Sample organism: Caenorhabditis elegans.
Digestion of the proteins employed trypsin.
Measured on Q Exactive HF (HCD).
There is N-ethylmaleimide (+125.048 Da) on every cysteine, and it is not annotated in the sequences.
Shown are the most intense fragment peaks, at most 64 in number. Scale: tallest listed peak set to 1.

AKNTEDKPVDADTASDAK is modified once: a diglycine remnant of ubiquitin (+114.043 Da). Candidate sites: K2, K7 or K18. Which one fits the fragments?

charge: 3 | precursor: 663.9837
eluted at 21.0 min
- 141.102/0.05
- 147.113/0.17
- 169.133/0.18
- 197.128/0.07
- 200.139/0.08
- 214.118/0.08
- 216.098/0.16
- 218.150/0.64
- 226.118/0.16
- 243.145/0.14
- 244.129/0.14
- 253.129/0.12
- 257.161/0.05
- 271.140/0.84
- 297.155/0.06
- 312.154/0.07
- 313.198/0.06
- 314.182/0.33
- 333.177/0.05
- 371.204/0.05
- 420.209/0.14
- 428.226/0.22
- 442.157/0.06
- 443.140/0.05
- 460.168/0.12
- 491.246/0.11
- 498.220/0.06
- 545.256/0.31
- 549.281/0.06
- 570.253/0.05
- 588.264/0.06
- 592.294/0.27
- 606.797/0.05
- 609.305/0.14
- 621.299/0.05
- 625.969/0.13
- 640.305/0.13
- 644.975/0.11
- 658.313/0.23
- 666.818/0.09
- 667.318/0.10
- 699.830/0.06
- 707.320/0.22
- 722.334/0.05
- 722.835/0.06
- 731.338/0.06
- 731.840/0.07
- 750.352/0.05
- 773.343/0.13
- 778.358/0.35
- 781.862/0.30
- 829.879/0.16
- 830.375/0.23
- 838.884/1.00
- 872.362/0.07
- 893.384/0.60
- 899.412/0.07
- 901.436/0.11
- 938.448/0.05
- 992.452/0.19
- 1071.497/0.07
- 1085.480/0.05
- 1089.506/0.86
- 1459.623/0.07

K2 is the modified position, so the peptide reads AK[GG]NTEDKPVDADTASDAK. Localization to K2 is in line with b3 at 428.226, y12 2+ at 609.305 and y15 2+ at 781.862; localization to K7 is not. Agreement with y2 at 218.150, y9 at 893.384 and y11 at 1089.506 is found for K2 but not for K18.

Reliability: confident, 99%
Peak identities:
147.113 y1
169.133 int(PV-CO)
197.128 int(PV)
200.139 y2-H2O
216.098 int(NT)
218.150 y2
244.129 int(DK)
297.155 b2-NH3
312.154 int(PVD)
314.182 b2
333.177 y3
420.209 y4
428.226 b3
460.168 int(NTED)
491.246 y5
498.220 int(PVDAD)
545.256 y11 2+
549.281 b9 2+
592.294 y6
606.797 b10 2+
609.305 y12 2+
640.305 b5-H2O
658.313 b5
666.818 y13 2+
667.318 y13 2+ isotope
699.830 b12 2+
707.320 y7
722.334 y14-H2O 2+
722.835 y14-H2O 2+ isotope
731.338 y14 2+
731.840 y14 2+ isotope
750.352 b13 2+
773.343 b6
778.358 y8
781.862 y15 2+
829.879 y16-H2O 2+
830.375 y16-NH3 2+
838.884 y16 2+
893.384 y9
901.436 b7
992.452 y10
1071.497 y11-H2O
1089.506 y11